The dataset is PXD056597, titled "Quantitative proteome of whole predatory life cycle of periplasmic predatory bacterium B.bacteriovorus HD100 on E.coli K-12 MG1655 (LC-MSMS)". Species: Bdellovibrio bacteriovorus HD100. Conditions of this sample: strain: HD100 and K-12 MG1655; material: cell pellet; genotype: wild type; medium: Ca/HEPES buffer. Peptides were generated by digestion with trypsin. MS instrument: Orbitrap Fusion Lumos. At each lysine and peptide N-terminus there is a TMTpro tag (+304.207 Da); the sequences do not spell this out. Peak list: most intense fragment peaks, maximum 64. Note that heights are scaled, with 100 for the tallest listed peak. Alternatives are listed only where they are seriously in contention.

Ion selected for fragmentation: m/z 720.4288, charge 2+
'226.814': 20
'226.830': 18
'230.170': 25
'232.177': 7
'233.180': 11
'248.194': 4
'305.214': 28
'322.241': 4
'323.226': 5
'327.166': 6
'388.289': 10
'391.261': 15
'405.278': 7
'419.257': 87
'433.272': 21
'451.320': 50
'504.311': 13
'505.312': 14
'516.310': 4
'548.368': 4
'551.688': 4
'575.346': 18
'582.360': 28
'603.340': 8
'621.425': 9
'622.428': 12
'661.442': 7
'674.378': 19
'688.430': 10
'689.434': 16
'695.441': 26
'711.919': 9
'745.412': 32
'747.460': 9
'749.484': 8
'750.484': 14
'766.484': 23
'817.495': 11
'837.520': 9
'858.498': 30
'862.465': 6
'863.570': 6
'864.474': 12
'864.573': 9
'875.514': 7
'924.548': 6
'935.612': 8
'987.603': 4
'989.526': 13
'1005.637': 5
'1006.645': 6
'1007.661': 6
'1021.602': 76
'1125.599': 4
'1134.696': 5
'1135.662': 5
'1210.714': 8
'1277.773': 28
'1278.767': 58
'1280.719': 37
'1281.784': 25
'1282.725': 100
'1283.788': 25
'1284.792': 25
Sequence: NPSAALMK (prob. 99%)
Formula: C51[13C]14H112N12[15N]4O17S
Calculated mass: 1438.8463 Da
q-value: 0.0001
Protein: Subtilisin-like serine protease (Bd2321, Q6MKR4)
Location: 542-549
Protein's organism: Bdellovibrio bacteriovorus
Annotated peaks: 305.21 [tag ion] | 327.17 [internal PSAA] | 391.26 [a_1] | 419.26 [b_1] | 451.32 [y_1] | 516.31 [b_2] | 575.35 [a_3] | 582.36 [y_2] | 603.34 [b_3] | 674.38 [b_4] | 695.44 [y_3] | 711.92 [prec-NH3++] | 745.41 [b_5] | 766.48 [y_4] | 837.52 [y_5] | 858.50 [b_6] | 924.55 [y_6] | 1021.60 [y_7]